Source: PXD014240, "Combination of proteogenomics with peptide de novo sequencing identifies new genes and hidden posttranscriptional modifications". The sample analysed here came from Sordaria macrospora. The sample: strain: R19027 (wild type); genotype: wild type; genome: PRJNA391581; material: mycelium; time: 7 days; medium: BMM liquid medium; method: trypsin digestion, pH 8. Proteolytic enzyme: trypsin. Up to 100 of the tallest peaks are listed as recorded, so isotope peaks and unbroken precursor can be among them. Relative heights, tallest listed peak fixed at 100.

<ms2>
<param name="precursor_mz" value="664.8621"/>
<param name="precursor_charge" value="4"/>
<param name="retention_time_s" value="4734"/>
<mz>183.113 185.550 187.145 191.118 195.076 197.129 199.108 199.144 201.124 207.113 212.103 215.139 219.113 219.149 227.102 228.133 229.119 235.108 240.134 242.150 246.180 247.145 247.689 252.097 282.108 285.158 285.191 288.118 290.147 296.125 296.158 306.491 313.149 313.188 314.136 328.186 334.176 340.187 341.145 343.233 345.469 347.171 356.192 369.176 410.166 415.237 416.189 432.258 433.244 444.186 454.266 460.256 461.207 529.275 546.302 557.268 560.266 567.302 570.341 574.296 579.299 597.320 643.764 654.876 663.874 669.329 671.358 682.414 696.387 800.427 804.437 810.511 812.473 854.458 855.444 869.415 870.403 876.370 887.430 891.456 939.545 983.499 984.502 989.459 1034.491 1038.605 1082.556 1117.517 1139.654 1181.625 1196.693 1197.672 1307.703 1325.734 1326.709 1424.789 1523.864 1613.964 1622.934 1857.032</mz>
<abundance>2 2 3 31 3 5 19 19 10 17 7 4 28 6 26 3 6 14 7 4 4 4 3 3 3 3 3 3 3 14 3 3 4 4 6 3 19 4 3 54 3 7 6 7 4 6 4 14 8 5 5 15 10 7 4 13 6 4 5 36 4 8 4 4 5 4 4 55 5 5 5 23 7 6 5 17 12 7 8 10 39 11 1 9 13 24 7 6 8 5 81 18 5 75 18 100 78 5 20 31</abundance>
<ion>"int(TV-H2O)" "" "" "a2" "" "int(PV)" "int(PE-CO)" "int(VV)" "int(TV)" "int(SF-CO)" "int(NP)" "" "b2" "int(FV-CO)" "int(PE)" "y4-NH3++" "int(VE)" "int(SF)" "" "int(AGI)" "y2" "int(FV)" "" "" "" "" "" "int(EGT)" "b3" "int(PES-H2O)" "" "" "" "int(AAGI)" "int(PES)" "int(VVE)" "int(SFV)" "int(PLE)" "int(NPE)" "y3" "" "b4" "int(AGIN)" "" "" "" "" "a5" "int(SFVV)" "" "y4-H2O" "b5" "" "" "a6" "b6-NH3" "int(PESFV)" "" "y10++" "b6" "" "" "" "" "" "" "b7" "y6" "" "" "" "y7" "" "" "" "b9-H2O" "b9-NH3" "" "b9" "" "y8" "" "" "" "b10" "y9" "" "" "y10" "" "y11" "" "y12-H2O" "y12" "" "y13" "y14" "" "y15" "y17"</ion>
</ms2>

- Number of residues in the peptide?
  It contains 25 residues.

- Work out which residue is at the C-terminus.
  K (lysine).

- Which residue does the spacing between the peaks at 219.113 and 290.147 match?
  A difference of 71.034 is observed; it matches alanine (A), residue mass 71.037.

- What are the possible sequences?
  FAAGINPESFVVVEGTVEKPLEPVK
Est. probability: 99%